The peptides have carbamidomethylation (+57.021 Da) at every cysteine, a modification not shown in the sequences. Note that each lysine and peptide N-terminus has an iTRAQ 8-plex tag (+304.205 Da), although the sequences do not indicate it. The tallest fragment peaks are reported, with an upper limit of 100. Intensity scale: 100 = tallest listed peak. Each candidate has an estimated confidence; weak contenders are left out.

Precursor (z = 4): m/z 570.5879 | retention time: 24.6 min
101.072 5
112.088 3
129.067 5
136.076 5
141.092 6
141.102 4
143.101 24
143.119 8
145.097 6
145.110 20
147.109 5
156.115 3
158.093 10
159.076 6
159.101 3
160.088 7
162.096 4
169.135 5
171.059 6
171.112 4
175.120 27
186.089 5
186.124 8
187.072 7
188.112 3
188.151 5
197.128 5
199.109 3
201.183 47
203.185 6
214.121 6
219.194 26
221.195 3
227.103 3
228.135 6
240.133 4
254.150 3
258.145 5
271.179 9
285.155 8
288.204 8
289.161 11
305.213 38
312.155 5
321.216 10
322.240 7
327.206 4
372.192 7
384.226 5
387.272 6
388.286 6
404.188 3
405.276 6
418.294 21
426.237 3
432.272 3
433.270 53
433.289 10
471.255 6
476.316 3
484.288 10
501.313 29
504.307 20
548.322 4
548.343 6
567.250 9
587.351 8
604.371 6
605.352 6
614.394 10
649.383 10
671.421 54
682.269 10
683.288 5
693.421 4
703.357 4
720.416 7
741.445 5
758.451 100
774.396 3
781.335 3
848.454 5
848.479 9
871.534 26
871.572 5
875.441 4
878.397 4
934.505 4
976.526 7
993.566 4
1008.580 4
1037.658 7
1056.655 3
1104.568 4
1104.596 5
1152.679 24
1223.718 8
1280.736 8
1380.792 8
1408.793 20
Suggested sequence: QATKDAGQISGLNVLR
Estimated probability: 0.99
Modifications: only the fixed ones
Calculated mass: 2278.3219 Da
Mass error: +0.3 ppm
Cleavages seen: 15 of 15
Protein match: Stress-70 protein, mitochondrial (Hspa9, P38647)
Residues: 203-218
Assigned peaks: 101.072: Q immonium, 112.088: R-NH3 immonium, 143.119: int GL-CO, 158.093: y(1)-NH3, 159.076: int DA-CO, 171.112: int GL, 175.120: y(1), 186.089: int GQ, 187.072: int DA, 228.135: int LN, 240.133: int ISG-H2O, 258.145: int ISG, 271.179: y(2)-NH3, 285.155: int GLN, 288.204: y(2), 305.213: intact tag, 384.226: int GLNV, 387.272: y(3), 405.276: a(1), 433.270: b(1), 476.316: a(2), 484.288: y(4)-NH3, 501.313: y(4), 504.307: b(2), 587.351: b(3)-H2O, 605.352: b(3), 614.394: y(5), 649.383: int TKD, 671.421: y(6), 720.416: int ATKD, 758.451: y(7), 871.534: y(8), 1037.658: b(4), 1152.679: b(5), 1223.718: b(6), 1280.736: b(7), 1408.793: b(8)
Probable co-eluting peptide: IFQKGESPVDYDGGR [z=4] - 289.161: y(3), 404.188: y(4), 567.250: y(5), 693.421: b(3), 878.397: y(8)

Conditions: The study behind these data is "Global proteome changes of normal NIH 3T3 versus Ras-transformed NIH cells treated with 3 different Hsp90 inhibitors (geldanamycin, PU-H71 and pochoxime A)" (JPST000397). Origin (species): Mus musculus. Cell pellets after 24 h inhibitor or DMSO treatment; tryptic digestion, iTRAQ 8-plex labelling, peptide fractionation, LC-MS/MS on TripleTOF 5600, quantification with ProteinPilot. Recorded for this sample: material: cultured fibroblast cells; time: 24 h treatment; medium: DMEM with 10% fetal bovine serum; mixed in run: normal NIH-3T3 and Ras-transformed NIH-3T3 cells treated with vehicle (DMSO), geldanamycin, PU-H71 or pochoxime A. Cleavage enzyme: trypsin. Instrument: TripleTOF 5600.